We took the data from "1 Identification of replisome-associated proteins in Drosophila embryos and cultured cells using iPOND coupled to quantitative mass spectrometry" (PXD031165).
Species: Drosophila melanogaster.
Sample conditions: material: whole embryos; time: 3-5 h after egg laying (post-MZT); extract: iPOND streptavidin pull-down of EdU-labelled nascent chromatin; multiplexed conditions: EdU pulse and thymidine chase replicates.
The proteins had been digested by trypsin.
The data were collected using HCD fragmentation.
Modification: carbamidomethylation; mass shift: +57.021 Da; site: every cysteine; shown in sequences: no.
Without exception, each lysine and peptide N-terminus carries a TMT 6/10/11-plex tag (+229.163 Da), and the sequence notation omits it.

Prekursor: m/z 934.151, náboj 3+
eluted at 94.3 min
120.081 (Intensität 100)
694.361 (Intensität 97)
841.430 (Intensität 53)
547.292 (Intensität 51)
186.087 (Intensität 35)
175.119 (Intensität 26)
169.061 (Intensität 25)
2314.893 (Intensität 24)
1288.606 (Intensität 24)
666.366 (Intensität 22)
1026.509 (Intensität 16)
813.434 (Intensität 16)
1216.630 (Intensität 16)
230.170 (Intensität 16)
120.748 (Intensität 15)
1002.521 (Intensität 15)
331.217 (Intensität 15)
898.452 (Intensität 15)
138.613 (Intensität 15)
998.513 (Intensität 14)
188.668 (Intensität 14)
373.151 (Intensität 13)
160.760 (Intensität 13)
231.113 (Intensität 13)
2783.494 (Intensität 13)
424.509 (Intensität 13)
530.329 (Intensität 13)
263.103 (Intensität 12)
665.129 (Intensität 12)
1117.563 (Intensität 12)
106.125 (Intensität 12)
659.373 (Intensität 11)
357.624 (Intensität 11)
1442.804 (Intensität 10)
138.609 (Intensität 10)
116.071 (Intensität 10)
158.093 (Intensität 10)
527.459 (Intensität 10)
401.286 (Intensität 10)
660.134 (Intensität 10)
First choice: TSEFFGQFDVVVVNGATNEELLR (prob. 99%)
Elemental formula: C123[13C]4H195N30[15N]O40
Monoisotopic mass: 2799.4282 Da
Intensity explained: 68%
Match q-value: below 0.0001
Residues the ladder does not order: S2-E3, F8-D9, V10-N14, G15-N18
Annotated peaks: 120.081 is F immonium | 694.361 is b4 | 841.430 is b5 | 547.292 is b3 | 186.087 is GQ internal | 175.119 is y1 | 1288.606 is b9 | 666.366 is a4 | 1026.509 is b7 | 813.434 is a5 | 230.170 is intact tag | 1002.521 is y9 | 331.217 is b1 | 898.452 is b6 | 998.513 is a7 | 530.329 is y4 | 263.103 is FD internal | 659.373 is y5 | 158.093 is y1-NH3 | 401.286 is y3